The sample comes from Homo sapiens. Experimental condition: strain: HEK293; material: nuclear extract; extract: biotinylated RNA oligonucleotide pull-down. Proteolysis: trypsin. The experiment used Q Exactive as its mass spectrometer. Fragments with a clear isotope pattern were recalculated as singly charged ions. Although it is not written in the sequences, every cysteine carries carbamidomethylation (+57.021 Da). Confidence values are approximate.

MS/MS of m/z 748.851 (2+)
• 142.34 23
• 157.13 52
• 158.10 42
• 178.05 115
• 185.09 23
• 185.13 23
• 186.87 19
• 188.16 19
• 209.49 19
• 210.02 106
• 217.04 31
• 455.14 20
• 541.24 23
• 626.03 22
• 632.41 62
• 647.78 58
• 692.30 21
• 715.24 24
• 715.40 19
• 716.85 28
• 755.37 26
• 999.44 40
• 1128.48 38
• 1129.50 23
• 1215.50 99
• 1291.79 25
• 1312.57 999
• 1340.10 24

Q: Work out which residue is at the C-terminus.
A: K (lysine).

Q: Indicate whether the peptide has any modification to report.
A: Nope.

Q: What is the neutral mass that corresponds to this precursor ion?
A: It comes to 1495.687 Da, via (m/z − 1.00728) × 2.

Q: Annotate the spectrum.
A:
541.24	y4
755.37	y6 +LT
999.44	y8 +DE
1128.48	y9 +E
1215.50	y10 +S
1312.57	y11 +P
692.30	y12++ +A
185.13	b2 +LA
647.78	y11-H2O++
157.13	a2
185.09	internal-PS

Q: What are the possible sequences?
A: LAPSEDELTCFSK (0.99)